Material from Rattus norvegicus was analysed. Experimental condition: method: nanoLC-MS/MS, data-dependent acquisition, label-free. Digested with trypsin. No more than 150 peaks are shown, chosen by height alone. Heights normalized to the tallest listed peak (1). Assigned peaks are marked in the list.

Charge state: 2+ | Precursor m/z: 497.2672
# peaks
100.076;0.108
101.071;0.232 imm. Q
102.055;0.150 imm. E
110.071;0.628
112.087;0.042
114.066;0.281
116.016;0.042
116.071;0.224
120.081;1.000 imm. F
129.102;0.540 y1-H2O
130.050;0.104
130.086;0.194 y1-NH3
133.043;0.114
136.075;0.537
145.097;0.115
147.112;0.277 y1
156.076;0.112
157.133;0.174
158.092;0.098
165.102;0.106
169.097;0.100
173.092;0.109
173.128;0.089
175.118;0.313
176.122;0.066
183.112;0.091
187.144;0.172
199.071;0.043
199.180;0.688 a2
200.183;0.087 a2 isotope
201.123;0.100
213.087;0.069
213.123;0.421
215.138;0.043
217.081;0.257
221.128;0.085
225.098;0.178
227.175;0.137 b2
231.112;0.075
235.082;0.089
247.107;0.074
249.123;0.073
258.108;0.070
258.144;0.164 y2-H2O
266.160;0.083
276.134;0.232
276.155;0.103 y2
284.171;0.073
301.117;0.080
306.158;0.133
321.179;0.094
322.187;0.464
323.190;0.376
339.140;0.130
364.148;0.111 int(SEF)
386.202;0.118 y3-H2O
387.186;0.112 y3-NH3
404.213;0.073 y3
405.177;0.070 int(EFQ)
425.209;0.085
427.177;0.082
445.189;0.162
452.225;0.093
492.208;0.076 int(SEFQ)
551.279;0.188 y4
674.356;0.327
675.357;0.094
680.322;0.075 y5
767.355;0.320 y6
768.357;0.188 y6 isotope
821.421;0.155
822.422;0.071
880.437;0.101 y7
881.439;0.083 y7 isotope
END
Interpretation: ILSEFQEK - confident
Modified residues: none
Chemical formula: C45H72N10O15
Theoretical neutral mass: 992.5179 Da
Cleavages seen: 7 of 7
Observed mass: 992.520 Da
Specificity: one end was not made by the enzyme